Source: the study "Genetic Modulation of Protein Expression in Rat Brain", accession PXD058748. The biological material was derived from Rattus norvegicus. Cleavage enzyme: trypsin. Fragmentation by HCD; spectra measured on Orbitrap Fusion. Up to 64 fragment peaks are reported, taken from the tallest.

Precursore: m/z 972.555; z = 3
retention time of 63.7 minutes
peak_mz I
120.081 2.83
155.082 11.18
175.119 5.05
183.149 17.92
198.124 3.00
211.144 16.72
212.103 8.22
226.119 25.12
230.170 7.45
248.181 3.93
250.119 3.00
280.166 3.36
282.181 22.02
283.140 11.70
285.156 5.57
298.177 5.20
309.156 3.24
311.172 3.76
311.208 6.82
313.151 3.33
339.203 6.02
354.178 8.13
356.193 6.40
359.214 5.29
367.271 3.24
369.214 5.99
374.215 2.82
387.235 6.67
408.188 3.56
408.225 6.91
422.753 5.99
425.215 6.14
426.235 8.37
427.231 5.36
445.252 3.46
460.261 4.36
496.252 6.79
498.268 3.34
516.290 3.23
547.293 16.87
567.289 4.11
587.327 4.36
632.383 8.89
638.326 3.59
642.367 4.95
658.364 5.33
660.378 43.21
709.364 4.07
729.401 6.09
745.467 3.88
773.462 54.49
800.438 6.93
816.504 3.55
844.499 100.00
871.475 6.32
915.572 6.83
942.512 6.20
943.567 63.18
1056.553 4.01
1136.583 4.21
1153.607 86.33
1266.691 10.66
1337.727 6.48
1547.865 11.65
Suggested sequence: [TMT6plex]-ETSLLAVPGALSPLAIPNAAAAAAAAAAGR (almost certain, 99%)
Mods: a TMT 6/10/11-plex tag on the N-terminus | Chemical formula: C126[13C]4H220N35[15N]O39 | Share of listed intensity explained: 89% | Backbone bonds with an ion: 22 of 29 | Neutral mass: 2914.643 Da
Fragment assignments:
PG internal 155.08
y1 175.12
PL-CO internal 183.15
PL internal 211.14
PN internal 212.10
PGA internal 226.12
whole tag 230.17
LSP-H2O internal 280.17
PLA internal 282.18
PNA internal 283.14
AAAA internal 285.16
LSP internal 298.18
PGAL internal 339.20
PNAA internal 354.18
b1 359.21
ALSP internal 369.21
y4 374.22
PNAAA internal 425.22
PGALS internal 426.24
y5 445.25
b2 460.26
PNAAAA internal 496.25
y6 516.29
b3 547.29
y7 587.33
a4 632.38
b4-H2O 642.37
y8 658.36
b4 660.38
y9 729.40
a5 745.47
b5 773.46
y10 800.44
a6 816.50
b6 844.50
y11 871.48
a7 915.57
y12 942.51
b7 943.57
y13 1056.55
y14-NH3 1136.58
y14 1153.61
y15 1266.69
y16 1337.73
y18 1547.87